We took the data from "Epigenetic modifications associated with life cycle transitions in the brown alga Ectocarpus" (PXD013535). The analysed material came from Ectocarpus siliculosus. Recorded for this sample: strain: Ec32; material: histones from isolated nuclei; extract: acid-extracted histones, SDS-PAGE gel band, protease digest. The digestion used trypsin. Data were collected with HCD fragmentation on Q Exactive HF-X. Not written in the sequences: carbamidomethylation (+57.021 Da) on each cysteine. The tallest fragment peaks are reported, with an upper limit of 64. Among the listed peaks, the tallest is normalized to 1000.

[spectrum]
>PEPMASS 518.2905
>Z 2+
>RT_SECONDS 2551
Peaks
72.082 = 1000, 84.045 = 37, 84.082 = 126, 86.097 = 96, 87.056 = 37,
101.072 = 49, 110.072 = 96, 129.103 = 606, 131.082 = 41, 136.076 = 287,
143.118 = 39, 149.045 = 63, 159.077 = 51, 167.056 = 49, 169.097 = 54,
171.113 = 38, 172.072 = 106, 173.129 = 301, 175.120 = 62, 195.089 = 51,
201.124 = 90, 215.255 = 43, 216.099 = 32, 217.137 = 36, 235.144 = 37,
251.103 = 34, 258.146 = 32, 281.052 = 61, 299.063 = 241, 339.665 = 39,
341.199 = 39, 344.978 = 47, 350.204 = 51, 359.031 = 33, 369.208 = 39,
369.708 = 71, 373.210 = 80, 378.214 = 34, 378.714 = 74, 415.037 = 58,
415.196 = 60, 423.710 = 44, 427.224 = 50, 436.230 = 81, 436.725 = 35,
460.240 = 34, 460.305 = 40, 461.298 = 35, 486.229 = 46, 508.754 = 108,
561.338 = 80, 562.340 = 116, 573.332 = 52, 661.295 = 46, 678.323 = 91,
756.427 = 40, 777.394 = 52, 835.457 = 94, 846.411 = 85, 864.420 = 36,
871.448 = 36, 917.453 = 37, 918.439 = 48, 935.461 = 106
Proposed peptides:
  TVYVISPEK: 0.98
Mods: none
Chemical formula: C48H78N10O15
Explained intensity: 49%
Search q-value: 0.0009
Precursor neutral mass: 1034.566 Da
Stretches of unproven order: T1-V2, Y3-V4, P7-K9
Identified fragments: [(373.210, "y3"), (460.240, "y4"), (573.332, "y5"), (835.457, "y7"), (201.124, "b2"), (129.103, "y1-H2O"), (258.146, "y2-H2O"), (871.448, "b8-H2O"), (173.129, "a2"), (72.082, "Imm-V"), (84.045, "Imm-E-H2O"), (84.082, "Imm-K-NH3"), (86.097, "Imm-L/I"), (136.076, "Imm-Y")]